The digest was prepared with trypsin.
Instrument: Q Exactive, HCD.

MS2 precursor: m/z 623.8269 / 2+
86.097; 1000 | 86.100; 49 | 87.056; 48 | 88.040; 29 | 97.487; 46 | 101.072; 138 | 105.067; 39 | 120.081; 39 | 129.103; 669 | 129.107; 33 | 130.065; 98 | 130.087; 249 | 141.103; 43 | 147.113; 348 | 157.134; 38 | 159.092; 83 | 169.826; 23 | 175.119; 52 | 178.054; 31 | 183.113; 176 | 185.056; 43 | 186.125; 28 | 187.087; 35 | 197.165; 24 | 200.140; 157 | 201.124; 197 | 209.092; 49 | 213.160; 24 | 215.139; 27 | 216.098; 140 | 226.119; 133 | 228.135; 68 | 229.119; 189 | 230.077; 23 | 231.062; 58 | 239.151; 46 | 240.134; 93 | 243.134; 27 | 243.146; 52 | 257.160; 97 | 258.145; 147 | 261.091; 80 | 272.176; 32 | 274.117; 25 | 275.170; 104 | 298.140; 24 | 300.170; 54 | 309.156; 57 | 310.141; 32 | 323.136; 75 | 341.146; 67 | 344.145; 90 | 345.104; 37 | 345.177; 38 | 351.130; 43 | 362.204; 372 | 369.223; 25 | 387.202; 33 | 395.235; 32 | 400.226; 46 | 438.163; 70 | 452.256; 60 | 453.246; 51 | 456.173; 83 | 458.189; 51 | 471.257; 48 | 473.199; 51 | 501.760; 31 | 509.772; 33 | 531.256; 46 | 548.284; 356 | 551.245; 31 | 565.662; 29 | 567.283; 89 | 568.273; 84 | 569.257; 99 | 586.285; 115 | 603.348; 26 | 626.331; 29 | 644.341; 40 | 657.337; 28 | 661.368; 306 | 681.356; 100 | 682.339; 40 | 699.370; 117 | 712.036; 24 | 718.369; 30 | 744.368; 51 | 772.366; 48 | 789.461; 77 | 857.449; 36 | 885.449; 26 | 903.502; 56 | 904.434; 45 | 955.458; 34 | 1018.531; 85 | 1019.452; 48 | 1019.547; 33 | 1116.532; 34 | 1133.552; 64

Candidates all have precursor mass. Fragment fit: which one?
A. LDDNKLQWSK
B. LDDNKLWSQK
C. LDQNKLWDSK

The answer is B. b and y ion matches: 16 for A, 19 for B and 6 for C.

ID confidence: 99%
Peak labels: [(86.097, "Imm-L/I"), (129.103, "y1-H2O"), (362.204, "y3"), (548.284, "y4"), (147.113, "y1"), (661.368, "y5"), (130.087, "y1-NH3"), (201.124, "a2"), (229.119, "b2"), (258.145, "y2-NH3"), (216.098, "SQ internal"), (101.072, "Imm-Q"), (699.370, "b6"), (586.285, "b5"), (275.170, "y2"), (681.356, "b6-H2O"), (569.257, "b5-NH3"), (257.160, "y2-H2O"), (344.145, "b3"), (567.283, "y9^2"), (1018.531, "y8"), (568.273, "b5-H2O"), (159.092, "Imm-W"), (789.461, "y6"), (1133.552, "y9"), (452.256, "y7^2"), (231.062, "DD internal"), (903.502, "y7"), (300.170, "LW internal"), (243.146, "NK internal"), (458.189, "b4"), (473.199, "DDNK internal"), (87.056, "Imm-N"), (471.257, "DNKL internal"), (531.256, "y4-NH3"), (644.341, "y5-NH3"), (682.339, "b6-NH3"), (345.177, "y3-NH3"), (345.104, "DDN internal"), (857.449, "a7"), (1116.532, "y9-NH3"), (955.458, "b8-NH3"), (387.202, "LWS internal"), (509.772, "y8^2"), (395.235, "y6^2"), (272.176, "LW-CO internal"), (88.040, "Imm-D"), (885.449, "b7"), (274.117, "WS internal"), (230.077, "DN internal")]